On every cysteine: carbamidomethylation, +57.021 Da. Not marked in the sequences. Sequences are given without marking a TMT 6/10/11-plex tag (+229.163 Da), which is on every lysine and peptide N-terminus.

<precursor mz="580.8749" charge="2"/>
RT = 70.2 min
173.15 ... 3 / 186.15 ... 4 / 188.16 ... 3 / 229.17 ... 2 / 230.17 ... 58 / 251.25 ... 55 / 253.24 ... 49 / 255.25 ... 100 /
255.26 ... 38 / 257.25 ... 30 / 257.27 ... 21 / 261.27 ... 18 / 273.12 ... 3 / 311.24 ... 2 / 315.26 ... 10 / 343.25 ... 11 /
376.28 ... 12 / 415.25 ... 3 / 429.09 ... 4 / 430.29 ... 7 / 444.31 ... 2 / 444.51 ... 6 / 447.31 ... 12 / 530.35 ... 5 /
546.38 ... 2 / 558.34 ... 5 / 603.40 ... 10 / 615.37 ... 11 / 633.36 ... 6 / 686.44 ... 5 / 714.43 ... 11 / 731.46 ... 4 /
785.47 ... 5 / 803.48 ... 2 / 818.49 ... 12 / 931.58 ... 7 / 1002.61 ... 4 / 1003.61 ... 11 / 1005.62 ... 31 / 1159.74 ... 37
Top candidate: LSQGVAK - firm
Modified residues: only the fixed ones; Error: +1.9 ppm; Bonds covered: 6 of 6; Protein match: Ubiquinol-cytochrome c reductase core protein 2a (A0A3Q2G269); Location: 315-321; Measured neutral mass: 1159.735 Da; Stretches of unproven order: none
Fragment ions:
- y1, 376.28
- y2, 447.31
- y3, 546.38
- y4, 603.40
- y5, 731.46
- y6, 818.49
- b1, 343.25
- b2, 430.29
- b3, 558.34
- b4, 615.37
- b5, 714.43
- b6, 785.47
- a1, 315.26
- a3, 530.35
- a5, 686.44
- intact tag, 230.17

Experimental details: Species sampled: Cyprinodon variegatus. Sample details: run type: fraction series; material: liver; sex: male; TMT mix: 5 ethinyl estradiol 100 ng/L pools and 5 solvent control (DMSO) pools; time: 7 days exposure. Digest: trypsin. Instrument | LTQ Orbitrap Elite.